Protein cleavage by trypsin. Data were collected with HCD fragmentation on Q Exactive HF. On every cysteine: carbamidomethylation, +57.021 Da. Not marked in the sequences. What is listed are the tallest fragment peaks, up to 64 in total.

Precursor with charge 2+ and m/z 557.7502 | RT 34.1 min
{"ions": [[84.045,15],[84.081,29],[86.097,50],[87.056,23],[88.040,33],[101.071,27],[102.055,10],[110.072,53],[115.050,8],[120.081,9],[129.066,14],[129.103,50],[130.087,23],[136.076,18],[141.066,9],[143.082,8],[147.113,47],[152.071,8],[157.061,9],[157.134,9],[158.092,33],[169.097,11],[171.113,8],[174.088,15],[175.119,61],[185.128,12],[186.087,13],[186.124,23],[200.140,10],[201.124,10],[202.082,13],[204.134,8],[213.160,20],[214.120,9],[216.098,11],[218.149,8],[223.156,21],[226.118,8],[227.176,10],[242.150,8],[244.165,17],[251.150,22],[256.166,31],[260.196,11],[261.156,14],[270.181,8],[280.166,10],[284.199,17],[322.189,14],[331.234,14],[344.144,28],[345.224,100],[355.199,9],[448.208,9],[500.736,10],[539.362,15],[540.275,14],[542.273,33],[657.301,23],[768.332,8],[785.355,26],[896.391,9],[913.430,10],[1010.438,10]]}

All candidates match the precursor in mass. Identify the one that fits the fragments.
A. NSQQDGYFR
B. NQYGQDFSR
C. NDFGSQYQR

Candidate A.

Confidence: secure, 99%
Peaks accounted for: 84.045 -> Imm-Q-17 | 87.056 -> a1 | 88.040 -> Imm-D | 101.071 -> Imm-Q | 120.081 -> Imm-F | 136.076 -> Imm-Y | 158.092 -> y1-17 | 174.088 -> a2 | 175.119 -> y1 | 202.082 -> b2 | 322.189 -> y2 | 448.208 -> y7-18(2+) | 500.736 -> y8(2+) | 542.273 -> y4 | 657.301 -> y5 | 768.332 -> y6-17 | 785.355 -> y6 | 896.391 -> y7-17 | 913.430 -> y7